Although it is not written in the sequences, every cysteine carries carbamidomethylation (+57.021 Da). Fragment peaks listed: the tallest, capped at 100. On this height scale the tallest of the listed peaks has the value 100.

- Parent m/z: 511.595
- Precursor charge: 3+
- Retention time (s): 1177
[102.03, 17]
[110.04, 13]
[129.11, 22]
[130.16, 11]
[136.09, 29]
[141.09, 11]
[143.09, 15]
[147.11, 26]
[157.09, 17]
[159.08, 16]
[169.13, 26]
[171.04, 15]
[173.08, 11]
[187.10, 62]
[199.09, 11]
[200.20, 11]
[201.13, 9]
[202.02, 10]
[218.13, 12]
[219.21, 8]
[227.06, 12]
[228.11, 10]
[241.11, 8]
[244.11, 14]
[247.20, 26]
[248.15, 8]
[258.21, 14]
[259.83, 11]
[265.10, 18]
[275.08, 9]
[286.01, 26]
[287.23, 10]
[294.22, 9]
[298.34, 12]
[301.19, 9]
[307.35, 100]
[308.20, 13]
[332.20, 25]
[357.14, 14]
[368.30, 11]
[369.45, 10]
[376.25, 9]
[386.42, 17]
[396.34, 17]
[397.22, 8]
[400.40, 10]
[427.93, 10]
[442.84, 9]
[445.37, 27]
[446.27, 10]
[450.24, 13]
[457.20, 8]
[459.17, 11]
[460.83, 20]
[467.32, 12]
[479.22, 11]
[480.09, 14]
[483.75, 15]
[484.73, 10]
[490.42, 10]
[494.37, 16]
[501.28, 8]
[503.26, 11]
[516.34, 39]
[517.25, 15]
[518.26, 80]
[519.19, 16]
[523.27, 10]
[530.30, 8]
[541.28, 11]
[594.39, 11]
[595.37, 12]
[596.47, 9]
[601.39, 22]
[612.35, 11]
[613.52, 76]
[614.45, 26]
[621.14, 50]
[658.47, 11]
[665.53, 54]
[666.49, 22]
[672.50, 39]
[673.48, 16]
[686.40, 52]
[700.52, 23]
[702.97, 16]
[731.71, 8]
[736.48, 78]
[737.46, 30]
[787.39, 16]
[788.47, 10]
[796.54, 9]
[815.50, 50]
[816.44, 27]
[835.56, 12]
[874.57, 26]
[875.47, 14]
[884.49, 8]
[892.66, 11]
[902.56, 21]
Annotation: 129.11 -> y1-H2O, 136.09 -> imm(Y), 147.11 -> y1, 218.13 -> y2, 307.35 -> y6 2+, 332.20 -> y3, 445.37 -> y4, 446.27 -> y4 isotope, 460.83 -> b8 2+, 516.34 -> y5, 517.25 -> y5 isotope, 518.26 -> b4-H2O, 519.19 -> b4-H2O isotope, 595.37 -> y6-H2O, 601.39 -> b11 2+, 613.52 -> y6, 614.45 -> y6 isotope, 621.14 -> y12 2+, 658.47 -> b12 2+, 686.40 -> b6-H2O, 700.52 -> y7
Potential peptides:
1. EYSRPAESPALNAK [99%]
Formula: C66H105N19O23; Matched intensity: 36%; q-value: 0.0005; Protein match: Transmembrane protein (TGME49_230510, A0A125YP30); Protein positions: 70-83; Taxon: Toxoplasma gondii; Measured neutral mass: 1531.763 Da; Order taken from the database: E1-Y2, S3-E7

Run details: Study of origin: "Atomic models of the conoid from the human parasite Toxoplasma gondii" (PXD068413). The sample analysed here came from Toxoplasma gondii. Digestion: trypsin. The spectra were recorded on Orbitrap Eclipse. Expect fragment mass errors of up to 0.5 m/z.